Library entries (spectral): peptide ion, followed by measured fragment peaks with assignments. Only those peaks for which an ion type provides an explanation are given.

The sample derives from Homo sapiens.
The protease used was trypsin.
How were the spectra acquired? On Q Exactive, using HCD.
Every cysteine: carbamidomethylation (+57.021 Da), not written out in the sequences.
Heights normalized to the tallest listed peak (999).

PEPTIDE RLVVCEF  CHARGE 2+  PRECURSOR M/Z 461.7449
102.06	280	imm(E)
120.08	999	imm(F)
133.04	273	imm(C(cam))
166.09	873	y1
277.12	379	y2-H2O
369.26	270	b3
437.15	95	y3-H2O
440.34	173	a4
468.33	772	b4
600.37	117	a5
628.36	458	b5
729.41	299	a6
757.40	732	b6
How sure: probable